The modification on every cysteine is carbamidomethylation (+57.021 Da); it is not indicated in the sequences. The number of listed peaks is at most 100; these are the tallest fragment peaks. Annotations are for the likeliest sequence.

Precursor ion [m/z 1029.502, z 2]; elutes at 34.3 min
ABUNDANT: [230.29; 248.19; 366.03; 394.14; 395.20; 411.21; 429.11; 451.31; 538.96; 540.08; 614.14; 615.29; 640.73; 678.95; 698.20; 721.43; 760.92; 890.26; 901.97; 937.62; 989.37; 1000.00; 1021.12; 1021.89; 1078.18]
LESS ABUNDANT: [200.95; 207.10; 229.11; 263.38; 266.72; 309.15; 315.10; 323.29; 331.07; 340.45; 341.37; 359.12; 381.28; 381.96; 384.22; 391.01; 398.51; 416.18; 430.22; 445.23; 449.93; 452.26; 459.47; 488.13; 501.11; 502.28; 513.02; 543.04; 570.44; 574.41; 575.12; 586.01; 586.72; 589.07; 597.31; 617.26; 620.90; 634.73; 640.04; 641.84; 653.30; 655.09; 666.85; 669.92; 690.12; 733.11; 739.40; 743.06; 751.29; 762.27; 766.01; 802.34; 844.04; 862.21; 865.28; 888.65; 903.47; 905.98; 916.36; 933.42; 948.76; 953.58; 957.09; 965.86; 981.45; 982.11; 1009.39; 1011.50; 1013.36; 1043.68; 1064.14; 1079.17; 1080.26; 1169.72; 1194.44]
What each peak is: {"248.19": "y2 +TK", "411.21": "y3 +Y", "739.40": "y6 +VTK", "394.14": "b5", "451.31": "b6 +G", "614.14": "b7 +Y", "890.26": "b9 +FE", "989.37": "b10 +V", "229.11": "a4", "452.26": "b6 M+1"}
Likeliest peptide: GAGAHGYFEVTNDVTKYTK - firm
Mods: none; Explained intensity: 18%; Backbone bonds with an ion: 8 of 18; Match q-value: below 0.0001; Source protein: Vegetative catalase (katA, P26901); Residues: 57-75; Species: Bacillus subtilis; Order taken from the database: G1-H5, F8-E9, T11-D13, V14-K16, T18-K19

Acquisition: Organism of origin: Bacillus subtilis subsp. subtilis NCIB 3610 = ATCC 6051 = DSM 10. Sample conditions: strain: NCIB 3610; material: pellicle biofilm cells; time: 28 h. Digestion was done with trypsin. The fragmentation method was HCD. MS2 resolution: low (0.5 m/z tolerance).